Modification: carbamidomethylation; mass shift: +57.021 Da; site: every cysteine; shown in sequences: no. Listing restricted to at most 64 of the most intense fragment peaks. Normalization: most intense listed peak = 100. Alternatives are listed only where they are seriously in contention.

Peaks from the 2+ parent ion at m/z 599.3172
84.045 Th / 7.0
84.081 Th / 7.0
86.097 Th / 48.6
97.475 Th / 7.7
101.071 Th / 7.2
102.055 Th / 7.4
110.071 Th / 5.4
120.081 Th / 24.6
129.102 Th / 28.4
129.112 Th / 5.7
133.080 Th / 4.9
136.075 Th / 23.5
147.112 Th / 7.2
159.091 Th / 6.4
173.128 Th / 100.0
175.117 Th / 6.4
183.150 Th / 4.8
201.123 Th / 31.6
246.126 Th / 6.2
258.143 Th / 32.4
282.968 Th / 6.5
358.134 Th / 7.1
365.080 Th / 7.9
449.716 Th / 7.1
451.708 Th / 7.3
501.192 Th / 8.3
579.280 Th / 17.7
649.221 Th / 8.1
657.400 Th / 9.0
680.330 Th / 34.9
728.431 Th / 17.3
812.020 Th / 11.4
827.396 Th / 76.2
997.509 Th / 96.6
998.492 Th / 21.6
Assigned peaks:
175.117,y1
579.280,y5
680.330,y6
827.396,y7
997.509,y9
201.123,b2
258.143,b3
173.128,a2
86.097,L/I immonium
120.081,F immonium
129.112,R immonium
136.075,Y immonium
Top hit: TVGLFTYGSPR
Match confidence: almost certain
Other contenders: -
Modified residues: none
Precursor error: +0.7 ppm
Intensity explained: 70%
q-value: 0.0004
From protein: Fungal lipase-type domain-containing protein (GSPATT00021619001, A0DZI5)
Species: Paramecium tetraurelia
Observed mass: 1196.620 Da
Order not fixed by the main ion series: T1-V2, Y7-P10

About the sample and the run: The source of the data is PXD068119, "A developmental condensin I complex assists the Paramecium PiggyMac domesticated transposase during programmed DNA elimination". Source species: Paramecium tetraurelia. Digestion protease: trypsin. The instrument was timsTOF Pro 2.